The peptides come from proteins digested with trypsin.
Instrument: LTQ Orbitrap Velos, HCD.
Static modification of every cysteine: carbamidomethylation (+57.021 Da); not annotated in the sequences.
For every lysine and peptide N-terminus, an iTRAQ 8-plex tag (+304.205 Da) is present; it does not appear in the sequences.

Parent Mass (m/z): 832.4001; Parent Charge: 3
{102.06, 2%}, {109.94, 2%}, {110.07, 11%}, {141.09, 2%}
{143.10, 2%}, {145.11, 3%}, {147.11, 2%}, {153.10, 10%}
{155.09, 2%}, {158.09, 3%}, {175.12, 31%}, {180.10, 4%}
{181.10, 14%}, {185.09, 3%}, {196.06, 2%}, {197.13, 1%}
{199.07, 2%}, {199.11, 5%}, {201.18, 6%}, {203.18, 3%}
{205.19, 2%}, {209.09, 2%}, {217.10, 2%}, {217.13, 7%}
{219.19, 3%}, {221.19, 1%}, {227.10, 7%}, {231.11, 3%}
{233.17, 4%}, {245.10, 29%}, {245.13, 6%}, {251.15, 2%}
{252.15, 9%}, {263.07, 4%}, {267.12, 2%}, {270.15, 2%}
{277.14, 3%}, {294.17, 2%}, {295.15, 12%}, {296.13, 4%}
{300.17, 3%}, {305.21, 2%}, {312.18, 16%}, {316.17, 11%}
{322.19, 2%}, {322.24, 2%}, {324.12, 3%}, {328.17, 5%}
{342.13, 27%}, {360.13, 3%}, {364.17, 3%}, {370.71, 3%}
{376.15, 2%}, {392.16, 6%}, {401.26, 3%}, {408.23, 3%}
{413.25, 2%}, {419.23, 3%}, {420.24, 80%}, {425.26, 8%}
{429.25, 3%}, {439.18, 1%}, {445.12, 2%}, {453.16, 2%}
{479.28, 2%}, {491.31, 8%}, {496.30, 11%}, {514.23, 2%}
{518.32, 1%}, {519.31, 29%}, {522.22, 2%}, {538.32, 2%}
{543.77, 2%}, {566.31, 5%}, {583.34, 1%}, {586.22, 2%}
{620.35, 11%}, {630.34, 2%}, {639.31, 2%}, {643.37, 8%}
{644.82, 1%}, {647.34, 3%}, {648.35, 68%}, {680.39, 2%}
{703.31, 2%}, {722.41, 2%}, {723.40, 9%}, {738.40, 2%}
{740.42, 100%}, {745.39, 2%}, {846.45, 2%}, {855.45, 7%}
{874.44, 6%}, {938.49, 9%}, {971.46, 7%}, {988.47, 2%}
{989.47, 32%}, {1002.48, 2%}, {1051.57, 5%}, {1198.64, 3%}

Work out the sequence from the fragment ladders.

The 3+ precursor ion, m/z 832.4001, has neutral mass 2494.178 Da.

y fragments, read from the C-terminus, starting with one water and one proton (19.018):
y1 175.12: +156.10 = R
y2 312.18: +137.06 = H
y3 425.26: +113.08 = L/I
y4 496.30: +71.04 = A
y5 643.37: +147.07 = F
y6 740.42: +97.05 = P
y7 855.45: +115.03 = D
y8 1002.48: +147.03 = M(+15.99)
Subtract the last y ion from the whole peptide (MH+): 1492.71 = an unassigned stretch

The b series goes from the N-terminus, and its starting value is a proton (1.007):
b1 420.24: +419.23 = D with the terminal +304.21
b2 519.31: +99.07 = V
b3 648.35: +129.04 = E
b5 874.44: +226.09 = possibly E + P
b6 989.47: +115.03 = D

Joining the ladders at b 989.47 and y 1002.48: 504.24 = an unassigned stretch

These singly charged ions give only part of the sequence: DVE<gap 226.09>D<gap 504.24>M[Oxidation]DPFALHR. L = Leu or Ile.

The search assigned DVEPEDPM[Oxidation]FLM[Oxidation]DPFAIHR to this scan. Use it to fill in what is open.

226.09 Da is PE, whose residues add up to 226.095.
504.24 Da is PM[Oxidation]FL, whose residues add up to 504.241.
The peptide's calculated mass is 2494.182 Da.

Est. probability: 0.99
Identified fragments: 740.42 y6 | 420.24 b1 | 648.35 b3 | 989.47 b6 | 175.12 y1 | 245.10 int. PM[Oxidation] | 519.31 b2 | 342.13 int. PED | 312.18 y2 | 295.15 y2-NH3 | 316.17 int. PFA | 496.30 y4 | 110.07 imm(H) | 620.35 a3 | 938.49 y8-CH4SO | 723.40 y6-NH3 | 643.37 y5 | 491.31 a2 | 425.26 y3 | 855.45 y7 | 971.46 b6-H2O | 217.13 int. PF-CO | 227.10 int. EP | 874.44 b5 | 392.16 int. PM[Oxidation]F | 245.13 int. PF | 1051.57 y9-CH4SO | 566.31 int. PFAIH | 199.11 int. EP-CO | 263.07 int. M[Oxidation]D | 408.23 y3-NH3 | 1198.64 y10-CH4SO | 360.13 int. DPM[Oxidation] | 158.09 y1-NH3 | 429.25 int. PFAI | 324.12 int. PED-H2O | 370.71 y6^2+ | 251.15 int. IH | 630.34 b3-H2O | 846.45 a5 | 217.10 int. PM[Oxidation]-CO | 294.17 y2-H2O | 586.22 int. PEDPM[Oxidation] | 209.09 int. EP-H2O | 376.15 int. LM[Oxidation]D | 322.19 y5^2+ | 305.21 intact tag | 102.06 imm(E) | 1002.48 y8 | 479.28 y4-NH3 | 439.18 int. PEDP